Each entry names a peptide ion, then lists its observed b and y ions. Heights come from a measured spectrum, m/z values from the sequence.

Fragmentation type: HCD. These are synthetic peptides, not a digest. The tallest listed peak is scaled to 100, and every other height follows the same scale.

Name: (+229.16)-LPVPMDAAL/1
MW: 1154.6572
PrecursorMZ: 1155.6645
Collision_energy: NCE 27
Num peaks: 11
343.254 51 b1
440.307 6 b2
539.375 100 b3
617.296 56 y6
636.428 2 b4
716.365 2 y7
767.469 10 b5
813.417 59 y8
882.496 70 b6
953.533 19 b7
1024.570 21 b8

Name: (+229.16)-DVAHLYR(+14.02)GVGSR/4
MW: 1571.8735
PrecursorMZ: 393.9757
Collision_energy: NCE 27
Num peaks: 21
175.119 2 y1
319.172 4 y3
323.193 1 y6(2+)
326.684 17 b4(2+)
345.197 16 b1
353.533 39 y9(3+)
366.880 1 b7(3+)
377.212 4 y10(3+)
383.226 4 b5(2+)
404.725 41 y7(2+)
410.235 9 y11(3+)
418.241 1 y4
444.266 24 b2
461.267 100 y8(2+)
466.928 2 b11(3+)
475.262 4 y5
515.303 49 b3
529.796 32 y9(2+)
565.315 5 y10(2+)
614.849 1 y11(2+)
652.362 4 b4

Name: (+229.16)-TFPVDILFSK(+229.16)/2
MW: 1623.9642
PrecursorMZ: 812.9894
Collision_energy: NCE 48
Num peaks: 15
331.218 100 b1
376.276 24 y1
463.308 29 y2
478.286 50 b2
575.339 3 b3
610.376 22 y3
674.407 4 b4
723.460 11 y4
789.434 52 b5
836.544 6 y5
902.518 4 b6
951.571 3 y6
1015.603 2 b7
1050.640 1 y7
1147.692 2 y8

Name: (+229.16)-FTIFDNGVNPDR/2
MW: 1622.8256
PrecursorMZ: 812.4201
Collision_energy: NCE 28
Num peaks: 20
175.119 85 y1
377.239 39 b1
387.199 19 y3
478.286 22 b2
501.242 8 y4
591.370 24 b3
600.310 2 y5
657.331 5 y6
738.439 11 b4
771.374 100 y7
853.466 85 b5
886.401 9 y8
967.509 6 b6
1024.530 6 b7
1033.470 16 y9
1123.599 12 b8
1146.554 8 y10
1237.641 17 b9
1247.601 22 y11
1449.721 21 b11

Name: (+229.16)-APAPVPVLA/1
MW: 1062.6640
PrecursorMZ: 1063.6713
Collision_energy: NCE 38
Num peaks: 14
203.139 10 y2
301.207 100 b1
302.207 2 y3
398.260 27 b2
399.260 35 y4
469.297 100 b3
498.329 1 y5
566.350 19 b4
595.381 4 y6
665.418 52 b5
762.471 2 b6
763.471 4 y8
861.540 7 b7
974.624 2 b8

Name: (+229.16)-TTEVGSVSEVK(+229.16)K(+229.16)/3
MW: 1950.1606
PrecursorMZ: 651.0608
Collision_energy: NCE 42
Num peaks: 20
331.218 43 b1
376.276 100 y1
416.805 21 y3(2+)
432.266 20 b2
524.842 16 y5(2+)
561.308 92 b3
574.376 9 y6(2+)
646.403 15 y8(2+)
660.377 33 b4
695.937 16 y9(2+)
717.398 30 b5
733.534 22 y2
760.458 24 y10(2+)
788.453 11 b11(2+)
804.430 35 b6
832.602 12 y3
903.498 16 b7
1048.677 23 y5
1119.573 20 b9
1291.799 14 y8

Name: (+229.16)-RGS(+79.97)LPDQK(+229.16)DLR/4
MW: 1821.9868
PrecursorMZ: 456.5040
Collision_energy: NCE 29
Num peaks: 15
175.119 11 y1
193.639 1 b1(2+)
222.150 4 b2(2+)
288.203 100 y2
305.649 10 b3(2+)
362.191 1 b4(2+)
367.547 5 y7(3+)
444.777 20 y5(2+)
468.231 10 b6(2+)
474.262 8 b8(3+)
502.290 4 y6(2+)
512.604 89 b9(3+)
550.299 4 b10(3+)
550.817 37 y7(2+)
607.359 9 y8(2+)

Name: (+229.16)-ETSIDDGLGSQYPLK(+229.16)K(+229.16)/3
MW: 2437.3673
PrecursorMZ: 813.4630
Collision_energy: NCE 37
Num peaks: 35
359.213 34 b1
367.270 5 y2(2+)
376.276 38 y1
423.812 2 y3(2+)
460.260 19 b2
472.339 77 y4(2+)
547.292 35 b3
553.871 29 y5(2+)
617.900 7 y6(2+)
660.377 26 b4
661.416 12 y7(2+)
689.927 17 y8(2+)
733.534 19 y2
746.469 4 y9(2+)
774.979 31 y10(2+)
832.493 13 y11(2+)
846.618 12 y3
890.006 7 y12(2+)
890.430 60 b6
943.670 100 y4
947.452 70 b7
990.064 3 y14(2+)
1032.057 6 b15(2+)
1040.588 6 y15(2+)
1060.536 21 b8
1106.734 20 y5
1117.557 12 b9
1204.589 11 b10
1234.792 4 y6
1321.824 4 y7
1332.648 11 b11
1378.846 7 y8
1495.711 7 b12
1548.951 1 y10
1779.005 1 y12

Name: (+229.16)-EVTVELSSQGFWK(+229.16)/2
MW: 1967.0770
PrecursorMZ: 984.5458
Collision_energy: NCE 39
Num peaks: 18
359.213 96 b1
376.276 100 y1
458.281 50 b2
559.329 71 b3
562.355 50 y2
658.397 38 b4
709.423 10 y3
766.445 39 y4
787.440 75 b5
894.503 12 y5
900.524 24 b6
981.536 20 y6
987.556 19 b7
1068.568 27 y7
1074.588 7 b8
1181.652 17 y8
1406.736 10 b11
1409.763 10 y10

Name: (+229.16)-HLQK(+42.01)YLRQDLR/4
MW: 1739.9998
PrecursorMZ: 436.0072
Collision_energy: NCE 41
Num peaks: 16
175.119 29 y1
184.118 12 b1(2+)
288.203 100 y2
304.690 2 b3(2+)
367.229 79 b1
389.742 5 b4(2+)
400.741 3 y6(2+)
403.230 3 y3
480.313 12 b2
482.272 6 y7(2+)
531.289 5 y4
567.325 5 y8(2+)
608.372 8 b3
631.354 3 y9(2+)
687.896 1 y10(2+)
778.477 2 b4

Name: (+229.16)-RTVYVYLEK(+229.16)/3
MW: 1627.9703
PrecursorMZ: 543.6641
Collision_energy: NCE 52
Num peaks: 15
193.639 35 b1(2+)
244.163 62 b2(2+)
293.697 33 b3(2+)
375.229 40 b4(2+)
376.276 100 y1
386.271 42 b1
424.763 12 b5(2+)
487.319 35 b2
505.318 83 y2
586.387 44 b3
618.402 33 y3
749.451 48 b4
781.466 10 y4
848.519 10 b5
1011.582 2 b6

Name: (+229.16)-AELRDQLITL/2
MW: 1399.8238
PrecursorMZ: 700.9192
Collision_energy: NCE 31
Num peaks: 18
233.150 38 y2
301.207 8 b1
346.234 2 y3
407.735 43 b5(2+)
430.250 21 b2
471.764 14 b6(2+)
528.306 44 b7(2+)
543.334 4 b3
584.848 100 b8(2+)
587.376 3 y5
635.372 62 b9(2+)
814.462 10 b5
858.504 2 y7
942.521 2 b6
971.588 14 y8
1055.605 6 b7
1100.631 5 y9
1168.689 10 b8